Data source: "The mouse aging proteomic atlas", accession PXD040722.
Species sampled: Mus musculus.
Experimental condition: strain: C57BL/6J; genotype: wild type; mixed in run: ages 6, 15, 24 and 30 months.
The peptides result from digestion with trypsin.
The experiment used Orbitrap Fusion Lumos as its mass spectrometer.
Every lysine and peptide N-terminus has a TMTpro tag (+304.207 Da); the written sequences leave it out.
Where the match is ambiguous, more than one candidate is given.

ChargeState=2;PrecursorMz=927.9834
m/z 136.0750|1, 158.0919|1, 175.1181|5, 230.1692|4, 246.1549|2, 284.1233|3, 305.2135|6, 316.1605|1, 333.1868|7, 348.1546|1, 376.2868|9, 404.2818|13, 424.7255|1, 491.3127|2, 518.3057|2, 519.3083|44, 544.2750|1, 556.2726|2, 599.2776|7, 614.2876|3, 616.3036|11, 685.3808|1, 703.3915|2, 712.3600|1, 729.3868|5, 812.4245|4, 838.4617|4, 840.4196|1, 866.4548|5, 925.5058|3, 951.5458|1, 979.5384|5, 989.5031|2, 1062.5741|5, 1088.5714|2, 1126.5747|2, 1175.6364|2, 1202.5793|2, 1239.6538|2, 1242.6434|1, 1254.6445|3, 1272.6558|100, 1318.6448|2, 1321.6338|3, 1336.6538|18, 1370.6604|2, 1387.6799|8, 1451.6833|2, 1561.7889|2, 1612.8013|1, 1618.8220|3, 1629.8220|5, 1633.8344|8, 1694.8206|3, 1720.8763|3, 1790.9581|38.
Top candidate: VDPSYLM(ox)LPGESAR
Confidence: 99%
Molecular formula: C75[13C]7H132N18[15N]2O26S
Matched intensity: 76%
Backbone bonds with an ion: 10 of 13
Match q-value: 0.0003
Taxon: Mus musculus
Precursor neutral mass: 1853.952 Da
Peak annotations:
| m/z | ion |
|---|---|
| 1272.66 | y12-CH4SO+ |
| 519.31 | b2+ |
| 1336.65 | y12+ |
| 404.28 | b1+ |
| 616.30 | y6+ |
| 376.29 | a1+ |
| 1387.68 | y13-CH4SO+ |
| 333.19 | y3+ |
| 599.28 | y6-NH3+ |
| 305.21 | intact tag |
| 979.54 | b6+ |
| 866.45 | b5+ |
| 729.39 | y7+ |
| 175.12 | y1+ |
| 1062.57 | b7-CH4SO+ |
| 838.46 | a5+ |
| 812.42 | y8-CH4SO+ |
| 925.51 | y9-CH4SO+ |
| 284.12 | int PGE |
| 1088.57 | y10-CH4SO+ |
| 1126.57 | b7+ |
| 1451.68 | y13+ |
| 703.39 | b4+ |
| 246.15 | y2+ |
| 491.31 | a2+ |
| 1318.64 | y12-H2O+ |
| 1239.65 | b8+ |
| 989.50 | y9+ |
| 685.38 | b4-H2O+ |
| 712.36 | y7-NH3+ |
| 136.08 | Imm-Y |
| 348.15 | int PSY |
| 951.55 | a6+ |
| 316.16 | y3-NH3+ |
| 158.09 | y1-NH3+ |